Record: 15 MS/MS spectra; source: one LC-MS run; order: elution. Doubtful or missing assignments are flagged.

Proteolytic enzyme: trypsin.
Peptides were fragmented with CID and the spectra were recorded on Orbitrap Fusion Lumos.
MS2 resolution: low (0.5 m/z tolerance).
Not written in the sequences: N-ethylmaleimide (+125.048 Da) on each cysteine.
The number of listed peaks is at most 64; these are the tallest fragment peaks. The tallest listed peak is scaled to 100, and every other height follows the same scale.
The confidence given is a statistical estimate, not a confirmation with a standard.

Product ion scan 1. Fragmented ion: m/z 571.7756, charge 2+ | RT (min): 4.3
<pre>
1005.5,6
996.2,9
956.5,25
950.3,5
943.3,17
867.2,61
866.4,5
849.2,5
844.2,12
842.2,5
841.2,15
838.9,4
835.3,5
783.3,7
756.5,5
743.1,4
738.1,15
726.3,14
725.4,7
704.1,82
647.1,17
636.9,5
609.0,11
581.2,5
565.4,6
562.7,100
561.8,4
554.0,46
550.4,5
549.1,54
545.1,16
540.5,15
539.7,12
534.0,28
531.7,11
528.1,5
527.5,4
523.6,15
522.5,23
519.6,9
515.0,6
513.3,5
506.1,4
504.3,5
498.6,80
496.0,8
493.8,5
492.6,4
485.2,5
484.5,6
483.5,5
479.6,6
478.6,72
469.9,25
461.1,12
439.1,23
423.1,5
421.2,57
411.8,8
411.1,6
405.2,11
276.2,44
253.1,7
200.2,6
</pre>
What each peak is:
276.2 y2 +TR
405.2 y3 +E
534.0 y4 +E
647.1 y5 +I
704.1 y6 +G
841.2 y7 +H
421.2 y7^2
478.6 y8^2 +D
528.1 y9^2 +V
439.1 b4
496.0 b5 +G
609.0 b6 +I
738.1 b7 +E
867.2 b8 +E
849.2 b8-H2O
950.3 b9-H2O
411.1 a4
581.2 a6
562.7 prec-H2O^2
842.2 y7 isotope
Ranked matches: {"SVDHGIEETR": "99%"}
Chemical formula: C46H75N15O19
Calculated mass: 1141.5364 Da
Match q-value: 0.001
Observed mass: 1141.537 Da

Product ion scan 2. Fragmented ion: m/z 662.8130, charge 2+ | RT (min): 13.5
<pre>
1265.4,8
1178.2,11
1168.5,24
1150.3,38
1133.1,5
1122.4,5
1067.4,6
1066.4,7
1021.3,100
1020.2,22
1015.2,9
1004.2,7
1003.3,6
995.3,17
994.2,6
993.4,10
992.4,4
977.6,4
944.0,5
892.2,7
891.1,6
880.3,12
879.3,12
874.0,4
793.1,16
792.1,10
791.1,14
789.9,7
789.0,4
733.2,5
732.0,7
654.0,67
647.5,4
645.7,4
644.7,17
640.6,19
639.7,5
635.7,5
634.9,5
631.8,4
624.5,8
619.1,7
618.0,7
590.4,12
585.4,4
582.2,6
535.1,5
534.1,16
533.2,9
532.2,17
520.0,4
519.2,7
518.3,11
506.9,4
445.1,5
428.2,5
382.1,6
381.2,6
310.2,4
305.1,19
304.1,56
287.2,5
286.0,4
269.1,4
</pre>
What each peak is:
304.1 y2 +ER
532.2 y4 +VE
1066.4 y8
534.1 b4
891.1 b7 +EEV
1020.2 b8 +E
286.0 y2-H2O
1150.3 y9-NH3
1003.3 b8-NH3
992.4 a8
535.1 b4 isotope
Ranked matches: {"RTFEEEVEER isolated at M+1": "95%"}
Chemical formula: C55H86N16O22
Calculated mass: 1322.6103 Da
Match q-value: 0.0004
Observed mass: 1323.611 Da (M+1 peak)

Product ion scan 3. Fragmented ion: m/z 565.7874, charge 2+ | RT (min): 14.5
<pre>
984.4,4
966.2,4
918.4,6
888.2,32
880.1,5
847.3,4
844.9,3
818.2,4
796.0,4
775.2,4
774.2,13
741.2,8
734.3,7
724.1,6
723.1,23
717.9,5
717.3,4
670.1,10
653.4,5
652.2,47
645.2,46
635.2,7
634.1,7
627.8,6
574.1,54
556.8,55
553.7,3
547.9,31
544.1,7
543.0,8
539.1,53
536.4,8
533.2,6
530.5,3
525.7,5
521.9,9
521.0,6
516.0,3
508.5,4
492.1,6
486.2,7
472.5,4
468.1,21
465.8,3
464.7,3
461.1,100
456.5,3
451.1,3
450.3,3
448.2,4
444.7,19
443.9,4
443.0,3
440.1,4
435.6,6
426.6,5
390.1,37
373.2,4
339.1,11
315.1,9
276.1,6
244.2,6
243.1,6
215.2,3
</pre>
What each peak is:
276.1 y2 +EK
390.1 y3 +N
461.1 y4 +A
574.1 y5 +L
645.2 y6 +A
774.2 y7 +E
888.2 y8 +N
444.7 y8^2
243.1 b2 +EL
486.2 b4 +NE
670.1 b6 +AL
741.2 b7 +A
443.0 y4-H2O
339.1 b3-H2O
468.1 b4-H2O
539.1 b5-H2O
652.2 b6-H2O
723.1 b7-H2O
966.2 b9-H2O
556.8 prec-H2O^2
775.2 y7 isotope
Ranked matches: {"ELNEALANEK": "99%"}
Chemical formula: C47H79N13O19
Calculated mass: 1129.5615 Da
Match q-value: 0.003
Observed mass: 1129.560 Da

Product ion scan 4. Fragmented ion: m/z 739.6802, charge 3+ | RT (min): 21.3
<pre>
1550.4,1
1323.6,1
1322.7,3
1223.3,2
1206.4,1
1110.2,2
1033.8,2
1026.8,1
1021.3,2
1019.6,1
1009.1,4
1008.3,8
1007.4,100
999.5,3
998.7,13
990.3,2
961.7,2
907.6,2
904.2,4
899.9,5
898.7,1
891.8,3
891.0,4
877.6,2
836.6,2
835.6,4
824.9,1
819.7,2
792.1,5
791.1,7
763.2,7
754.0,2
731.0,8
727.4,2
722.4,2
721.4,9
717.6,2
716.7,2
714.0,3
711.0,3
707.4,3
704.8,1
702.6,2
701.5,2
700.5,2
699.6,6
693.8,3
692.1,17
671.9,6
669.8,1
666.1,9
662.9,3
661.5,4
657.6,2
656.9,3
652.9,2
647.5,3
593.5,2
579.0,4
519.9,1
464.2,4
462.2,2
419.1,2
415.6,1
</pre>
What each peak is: -
Ranked matches: not identified
Observed mass: 2216.019 Da

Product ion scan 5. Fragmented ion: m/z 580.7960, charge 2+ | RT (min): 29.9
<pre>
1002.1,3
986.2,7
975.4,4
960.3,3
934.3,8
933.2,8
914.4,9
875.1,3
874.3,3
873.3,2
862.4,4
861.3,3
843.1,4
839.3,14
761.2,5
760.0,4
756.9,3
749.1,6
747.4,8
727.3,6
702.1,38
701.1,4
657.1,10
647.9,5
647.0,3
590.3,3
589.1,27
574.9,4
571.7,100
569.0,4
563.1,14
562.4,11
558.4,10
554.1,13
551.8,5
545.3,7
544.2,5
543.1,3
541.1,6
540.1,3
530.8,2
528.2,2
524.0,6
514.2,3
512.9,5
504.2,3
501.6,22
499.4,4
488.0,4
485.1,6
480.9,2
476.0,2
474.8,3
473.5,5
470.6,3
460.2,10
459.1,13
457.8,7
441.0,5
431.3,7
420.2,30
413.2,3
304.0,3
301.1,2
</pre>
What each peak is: -
Ranked matches: no reliable match
Observed mass: 1159.577 Da

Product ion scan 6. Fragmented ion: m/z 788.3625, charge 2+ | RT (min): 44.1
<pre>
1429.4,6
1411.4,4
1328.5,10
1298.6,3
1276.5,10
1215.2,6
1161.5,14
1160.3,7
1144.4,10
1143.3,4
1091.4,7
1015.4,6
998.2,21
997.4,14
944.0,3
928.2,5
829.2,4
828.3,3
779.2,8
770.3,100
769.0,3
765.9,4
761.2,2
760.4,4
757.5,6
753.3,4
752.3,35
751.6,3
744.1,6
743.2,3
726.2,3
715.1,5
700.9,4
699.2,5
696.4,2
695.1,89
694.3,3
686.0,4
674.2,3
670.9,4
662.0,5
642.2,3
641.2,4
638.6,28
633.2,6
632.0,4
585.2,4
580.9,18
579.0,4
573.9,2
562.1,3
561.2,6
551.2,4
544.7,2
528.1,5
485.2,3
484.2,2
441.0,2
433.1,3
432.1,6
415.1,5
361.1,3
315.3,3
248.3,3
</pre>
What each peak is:
361.1 y3 +LTK
432.1 y4 +A
561.2 y5 +E
997.4 y8 +CHA
1160.3 y9 +Y
580.9 y9^2
638.6 y10^2 +D
695.1 y11^2 +I
752.3 y12^2 +D
415.1 b4
Ranked matches: {"ADIDYCHAEALTK isolated at M+1": "99%"}
Chemical formula: C68H103N17O24S
Calculated mass: 1573.7083 Da
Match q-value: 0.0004
Observed mass: 1574.710 Da (M+1 peak)

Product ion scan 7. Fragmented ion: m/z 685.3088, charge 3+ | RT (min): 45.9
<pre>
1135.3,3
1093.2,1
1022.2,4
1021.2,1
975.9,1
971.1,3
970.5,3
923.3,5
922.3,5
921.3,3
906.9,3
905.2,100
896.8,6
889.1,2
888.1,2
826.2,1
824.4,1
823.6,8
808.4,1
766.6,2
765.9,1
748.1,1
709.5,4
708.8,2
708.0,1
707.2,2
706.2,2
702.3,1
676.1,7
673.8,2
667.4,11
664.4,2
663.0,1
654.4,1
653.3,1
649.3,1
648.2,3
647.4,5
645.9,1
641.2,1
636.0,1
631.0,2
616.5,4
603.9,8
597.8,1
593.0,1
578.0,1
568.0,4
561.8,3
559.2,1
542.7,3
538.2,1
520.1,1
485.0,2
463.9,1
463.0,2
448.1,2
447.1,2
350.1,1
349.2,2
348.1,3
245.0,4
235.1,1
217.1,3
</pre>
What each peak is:
348.1 y5^2
542.7 y8^2 +PEY
616.5 y9^2 +F
709.5 y11^2 +GE
823.6 y13^2 +NN
905.2 y14^2 +Y
603.9 y14^3
647.4 y15^3 +M
245.0 b2 +LM
217.1 a2
Ranked matches: {"LMYNNGEFPEYDRYNK isolated at M+1": "99%"}
Chemical formula: C92H129N23O29S
Calculated mass: 2051.9047 Da
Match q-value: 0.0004
Observed mass: 2052.905 Da (M+1 peak)

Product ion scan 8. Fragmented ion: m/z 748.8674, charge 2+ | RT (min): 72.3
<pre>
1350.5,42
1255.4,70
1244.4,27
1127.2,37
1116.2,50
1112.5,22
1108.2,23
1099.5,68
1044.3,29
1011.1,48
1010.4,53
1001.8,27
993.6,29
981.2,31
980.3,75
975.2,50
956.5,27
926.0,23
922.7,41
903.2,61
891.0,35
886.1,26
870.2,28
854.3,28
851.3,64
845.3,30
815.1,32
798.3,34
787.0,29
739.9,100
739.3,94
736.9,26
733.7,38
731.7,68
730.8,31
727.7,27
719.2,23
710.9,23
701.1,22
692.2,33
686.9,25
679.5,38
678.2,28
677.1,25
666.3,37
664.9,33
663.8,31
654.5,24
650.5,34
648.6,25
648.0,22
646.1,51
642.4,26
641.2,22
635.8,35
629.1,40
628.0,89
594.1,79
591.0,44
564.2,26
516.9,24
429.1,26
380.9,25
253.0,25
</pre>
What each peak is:
253.0 y2 +PH
380.9 y3 +Q
594.1 y5 +NV
851.3 y7 +WA
980.3 y8 +E
1108.2 y10 +GA
1255.4 y11 +F
646.1 b6
903.2 b8 +WA
1244.4 b11 +NVQ
429.1 b4-NH3
628.0 y11^2 or b6-H2O
739.9 prec-H2O^2
981.2 y8 isotope
Ranked matches: {"QIFGAEWANVQPH": "99%"}
Chemical formula: C69H97N19O19
Calculated mass: 1495.7208 Da
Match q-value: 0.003
Observed mass: 1495.720 Da

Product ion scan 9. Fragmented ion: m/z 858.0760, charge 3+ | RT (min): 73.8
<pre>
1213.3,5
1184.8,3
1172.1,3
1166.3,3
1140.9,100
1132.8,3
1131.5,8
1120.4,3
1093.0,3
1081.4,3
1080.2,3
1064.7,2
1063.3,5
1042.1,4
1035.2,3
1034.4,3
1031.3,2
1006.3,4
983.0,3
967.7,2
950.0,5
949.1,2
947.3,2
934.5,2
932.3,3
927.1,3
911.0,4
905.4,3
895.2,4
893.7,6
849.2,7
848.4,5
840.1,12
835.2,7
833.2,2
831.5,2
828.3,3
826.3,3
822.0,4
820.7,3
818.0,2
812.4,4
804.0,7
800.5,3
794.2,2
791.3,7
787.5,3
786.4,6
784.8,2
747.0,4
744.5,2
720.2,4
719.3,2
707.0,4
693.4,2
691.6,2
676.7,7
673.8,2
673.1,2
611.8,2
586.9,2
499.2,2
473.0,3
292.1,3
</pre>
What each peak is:
786.4 y7
1140.9 y20^2
292.1 b2 +YK
950.0 b16^2
1131.5 y20-H2O^2
787.5 y7 isotope
Ranked matches: {"YKPDFTPHADCGDNVIIINADK isolated at M+1": "60%", "YKPDFTPHADCGDNVIIIN(+0.98)ADK": "20%"}
A deamidated peptide is hard to tell from a heavier isotope of the unmodified one.
Observed mass: 2571.206 Da (M+1 peak)

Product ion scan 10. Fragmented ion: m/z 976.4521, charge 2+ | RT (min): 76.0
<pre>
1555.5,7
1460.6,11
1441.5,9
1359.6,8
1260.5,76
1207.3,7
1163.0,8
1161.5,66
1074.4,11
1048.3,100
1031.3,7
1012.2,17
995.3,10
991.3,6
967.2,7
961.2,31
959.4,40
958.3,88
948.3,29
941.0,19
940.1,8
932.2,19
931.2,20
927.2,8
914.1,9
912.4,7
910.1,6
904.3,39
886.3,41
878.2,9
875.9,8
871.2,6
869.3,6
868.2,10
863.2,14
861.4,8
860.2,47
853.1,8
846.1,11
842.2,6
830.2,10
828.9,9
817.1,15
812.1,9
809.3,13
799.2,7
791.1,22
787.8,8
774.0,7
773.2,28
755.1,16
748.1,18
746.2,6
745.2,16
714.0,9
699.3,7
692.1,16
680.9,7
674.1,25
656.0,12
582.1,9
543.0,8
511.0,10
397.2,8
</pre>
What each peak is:
397.2 y3 +SYK
511.0 y4 +N
582.1 y5 +A
745.2 y6 +Y
860.2 y7 +D
961.2 y8 +T
1048.3 y9 +S
1161.5 y10 +L
1260.5 y11 +V
1359.6 y12 +V
1460.6 y13 +T
692.1 b7
791.1 b8 +V
904.3 b9 +L
991.3 b10 +S
1207.3 b12 +TD
1441.5 b14 +YA
1555.5 b15 +N
842.2 y7-H2O
1031.3 y9-NH3
674.1 b7-H2O
773.2 b8-H2O
886.3 b9-H2O
1074.4 b11-H2O
967.2 prec-H2O^2
746.2 y6 isotope
774.0 b8-H2O isotope
861.4 y7 isotope
Ranked matches: {"SSDAMTVVLSTDYANSYK": "99%"}
Chemical formula: C83H130N20O32S
Calculated mass: 1950.8881 Da
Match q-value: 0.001
Observed mass: 1950.890 Da

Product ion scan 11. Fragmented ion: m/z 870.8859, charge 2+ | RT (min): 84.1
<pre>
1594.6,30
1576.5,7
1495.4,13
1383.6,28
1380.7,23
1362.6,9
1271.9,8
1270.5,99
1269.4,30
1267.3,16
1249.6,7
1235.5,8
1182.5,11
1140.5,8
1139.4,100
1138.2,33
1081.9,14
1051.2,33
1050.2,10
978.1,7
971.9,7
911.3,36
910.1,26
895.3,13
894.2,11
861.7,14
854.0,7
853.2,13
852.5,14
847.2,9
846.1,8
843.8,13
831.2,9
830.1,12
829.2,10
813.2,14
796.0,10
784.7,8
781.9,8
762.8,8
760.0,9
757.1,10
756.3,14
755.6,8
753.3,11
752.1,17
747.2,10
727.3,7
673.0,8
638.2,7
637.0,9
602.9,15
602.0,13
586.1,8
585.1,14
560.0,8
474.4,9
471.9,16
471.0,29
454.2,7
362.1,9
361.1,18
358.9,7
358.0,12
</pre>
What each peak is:
361.1 y3 +DVK
637.0 y5 +YI
752.1 y6 +D
853.2 y7 +T
910.1 y8 +G
1138.2 y9 +C
1269.4 y10 +M
755.6 y12^2 +QL
358.0 b3 +DNQ
471.0 b4 +L
602.0 b5 +M
830.1 b6 +C
454.2 b4-NH3
585.1 b5-NH3
1576.5 b13-NH3
813.2 b6-NH3 or y13^2
854.0 y7 isotope
Ranked matches: {"DNQLMCGTDYIDVK isolated at M+1": "80%", "DN(+0.98)QLMCGTDYIDVK": "15%", "DNQ(+0.98)LMCGTDYIDVK": "5%"}
A deamidated peptide is hard to tell from a heavier isotope of the unmodified one.
Observed mass: 1739.757 Da (M+1 peak)

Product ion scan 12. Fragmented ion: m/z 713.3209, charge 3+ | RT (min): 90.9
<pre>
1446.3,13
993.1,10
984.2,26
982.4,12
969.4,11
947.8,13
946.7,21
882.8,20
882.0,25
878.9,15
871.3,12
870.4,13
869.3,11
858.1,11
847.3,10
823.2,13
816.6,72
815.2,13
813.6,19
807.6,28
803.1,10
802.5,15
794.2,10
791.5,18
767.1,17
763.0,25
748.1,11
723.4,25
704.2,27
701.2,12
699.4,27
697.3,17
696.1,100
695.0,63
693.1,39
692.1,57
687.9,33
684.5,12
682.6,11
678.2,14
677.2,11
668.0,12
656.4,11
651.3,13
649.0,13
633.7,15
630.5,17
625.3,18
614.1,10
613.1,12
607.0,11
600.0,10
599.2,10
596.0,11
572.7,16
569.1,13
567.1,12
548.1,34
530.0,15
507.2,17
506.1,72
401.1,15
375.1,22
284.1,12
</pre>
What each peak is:
375.1 y3 +EAR
506.1 y4 +M
692.1 y5 +W
763.0 y6 +A
993.1 y8 +DD
633.7 y10^2 +WS
684.5 y11^2 +T
984.2 y16^2
656.4 y16^3
572.7 b10^2
630.5 b11^2 +D
687.9 b12^2 +D
723.4 b13^2 +A
816.6 b14^2 +W
882.0 b15^2 +M
946.7 b16^2 +E
507.2 y4 isotope
Ranked matches: {"VADISHFTWSDDAWMEAR isolated at M+1": "99%"}
Chemical formula: C95H133N25O30S
Calculated mass: 2135.9371 Da
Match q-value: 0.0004
Observed mass: 2136.941 Da (M+1 peak)

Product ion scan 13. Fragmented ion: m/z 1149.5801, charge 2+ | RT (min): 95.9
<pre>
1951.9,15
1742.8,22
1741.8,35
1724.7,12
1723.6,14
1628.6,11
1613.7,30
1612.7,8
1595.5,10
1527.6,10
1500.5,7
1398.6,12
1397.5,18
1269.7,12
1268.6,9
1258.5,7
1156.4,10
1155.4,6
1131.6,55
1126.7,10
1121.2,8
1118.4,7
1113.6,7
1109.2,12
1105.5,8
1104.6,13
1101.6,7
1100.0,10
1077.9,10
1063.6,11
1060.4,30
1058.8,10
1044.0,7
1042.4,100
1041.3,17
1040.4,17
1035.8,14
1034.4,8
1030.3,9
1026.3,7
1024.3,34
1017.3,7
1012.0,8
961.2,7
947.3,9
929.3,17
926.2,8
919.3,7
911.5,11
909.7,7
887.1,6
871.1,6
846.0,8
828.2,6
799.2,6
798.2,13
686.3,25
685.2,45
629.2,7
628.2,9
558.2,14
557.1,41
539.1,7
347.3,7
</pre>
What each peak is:
557.1 y5
628.2 y6 +A
685.2 y7 +G
798.2 y8 +I
926.2 y9 +Q
1040.4 y10 +N
1155.4 y11 +D
1268.6 y12 +L
1397.5 y13 +E
1035.8 y19^2
1100.0 y20^2 +E
1030.3 b9
1258.5 b11 +LD
1500.5 b13 +NQ
1613.7 b14 +I
1741.8 b16 +GA
1951.9 b18 +PL
919.3 y17-H2O^2
1026.3 y19-H2O^2
1595.5 b14-H2O
1723.6 b16-H2O
558.2 y5 isotope
686.3 y7 isotope
799.2 y8 isotope
1398.6 y13 isotope
Ranked matches: {"VEVDIN(+0.98)TEELDNQIGAPLAEK": "45%", "VEVDINTEELDN(+0.98)QIGAPLAEK": "40%"}
Observed mass: 2297.146 Da

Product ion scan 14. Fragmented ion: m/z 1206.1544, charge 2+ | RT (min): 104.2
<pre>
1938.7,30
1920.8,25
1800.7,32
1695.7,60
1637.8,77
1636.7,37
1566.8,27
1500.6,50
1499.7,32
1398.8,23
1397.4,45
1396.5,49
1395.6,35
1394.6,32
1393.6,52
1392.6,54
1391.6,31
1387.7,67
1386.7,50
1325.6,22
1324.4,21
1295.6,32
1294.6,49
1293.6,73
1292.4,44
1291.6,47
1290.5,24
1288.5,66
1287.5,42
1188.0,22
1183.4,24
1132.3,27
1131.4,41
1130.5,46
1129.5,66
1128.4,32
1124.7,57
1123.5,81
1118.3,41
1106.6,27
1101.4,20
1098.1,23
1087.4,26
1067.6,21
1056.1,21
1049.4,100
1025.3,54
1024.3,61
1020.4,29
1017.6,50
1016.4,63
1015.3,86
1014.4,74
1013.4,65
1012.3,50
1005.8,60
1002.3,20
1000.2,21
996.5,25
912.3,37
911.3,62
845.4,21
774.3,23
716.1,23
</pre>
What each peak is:
716.1 y7
845.4 y8 +E
1015.3 y10 +GL
1287.5 y13 +SNA
1386.7 y14 +V
1499.7 y15 +I
1636.7 y16 +H
774.3 b7
911.3 b8 +H
1024.3 b9 +I
1123.5 b10 +V
1324.4 b12 +SN
1395.6 b13 +A
1183.4 y12-NH3
1920.8 b19-NH3
996.5 a9 or y19-H2O^2
912.3 b8 isotope
1016.4 y10 isotope
1124.7 b10 isotope
Ranked matches: {"ALESPLYHIVSNAGLEGSVIVNK isolated at M+1": "80%", "ALESPLYHIVSN(+0.98)AGLEGSVIVNK": "15%"}
A deamidated peptide is hard to tell from a heavier isotope of the unmodified one.
Observed mass: 2410.294 Da (M+1 peak)

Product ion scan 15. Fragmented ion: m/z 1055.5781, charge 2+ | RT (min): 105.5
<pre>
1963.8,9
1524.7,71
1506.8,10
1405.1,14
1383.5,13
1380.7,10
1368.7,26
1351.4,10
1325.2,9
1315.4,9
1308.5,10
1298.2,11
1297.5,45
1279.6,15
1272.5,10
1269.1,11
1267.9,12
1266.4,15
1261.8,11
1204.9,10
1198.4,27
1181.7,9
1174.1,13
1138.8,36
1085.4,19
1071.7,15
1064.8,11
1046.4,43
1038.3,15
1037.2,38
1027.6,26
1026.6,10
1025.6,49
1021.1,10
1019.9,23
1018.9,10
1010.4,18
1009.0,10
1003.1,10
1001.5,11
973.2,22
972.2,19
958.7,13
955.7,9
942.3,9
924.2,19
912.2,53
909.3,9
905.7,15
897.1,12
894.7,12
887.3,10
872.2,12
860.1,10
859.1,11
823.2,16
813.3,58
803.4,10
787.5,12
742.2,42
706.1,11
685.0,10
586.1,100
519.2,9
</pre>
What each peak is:
586.1 y6
685.0 y7 +V
742.2 y8 +G
813.3 y9 +A
912.2 y10 +V
1025.6 y11 +I
1138.8 y12 +I
859.1 b9
972.2 b10 +I
1085.4 b11 +I
1198.4 b12 +I
1297.5 b13 +V
1368.7 b14 +A
1524.7 b16 +GV
1279.6 b13-H2O
1046.4 prec-H2O^2
1026.6 y11 isotope
Ranked matches: {"SGLVESGDNIIIVAGVPVGTGR": "90%"}
Chemical formula: C91H156N26O31
Calculated mass: 2109.1430 Da
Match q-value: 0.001
Observed mass: 2109.142 Da